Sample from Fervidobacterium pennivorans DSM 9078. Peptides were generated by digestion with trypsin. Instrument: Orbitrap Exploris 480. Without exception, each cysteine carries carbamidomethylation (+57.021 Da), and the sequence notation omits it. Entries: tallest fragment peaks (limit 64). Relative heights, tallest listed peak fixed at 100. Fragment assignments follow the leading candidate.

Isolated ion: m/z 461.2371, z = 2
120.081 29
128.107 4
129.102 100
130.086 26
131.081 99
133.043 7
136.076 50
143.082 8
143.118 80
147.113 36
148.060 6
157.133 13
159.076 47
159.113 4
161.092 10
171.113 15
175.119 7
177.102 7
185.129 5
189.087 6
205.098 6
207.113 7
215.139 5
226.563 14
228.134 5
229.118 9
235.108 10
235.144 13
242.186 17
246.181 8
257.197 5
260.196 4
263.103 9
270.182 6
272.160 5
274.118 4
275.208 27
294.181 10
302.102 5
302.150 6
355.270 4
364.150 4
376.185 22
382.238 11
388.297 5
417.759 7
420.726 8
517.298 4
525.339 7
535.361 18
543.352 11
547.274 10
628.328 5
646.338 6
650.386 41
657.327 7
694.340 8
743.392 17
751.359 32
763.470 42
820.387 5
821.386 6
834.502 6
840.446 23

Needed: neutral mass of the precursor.
920.460 Da, found by subtracting 1.00728 from the m/z and multiplying the difference by 2.

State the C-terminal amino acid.
Lysine (K)

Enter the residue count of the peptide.
Peptide length = 9 residues.

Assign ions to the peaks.
y(1) +K at 147.11, y(2) +V at 246.18, y(5) +GDE at 547.27, y(6) +F at 694.34, y(7) +G at 751.36, y(7)²⁺ at 376.19, b(2) +GI at 171.11, b(3) +G at 228.13, y(1)-H2O at 129.10, y(1)-NH3 at 130.09, a(2) at 143.12, imm. F at 120.08

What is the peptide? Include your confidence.
GIGFGDEVK
Confidence in the match: confident
Probably co-isolated: STLKLPPEEQLK (3+), giving b(2) at 189.09, y(2) at 260.20, y(4) at 517.30, b(5) at 543.35, y(5) at 646.34, y(6) at 743.39, y(7) at 840.45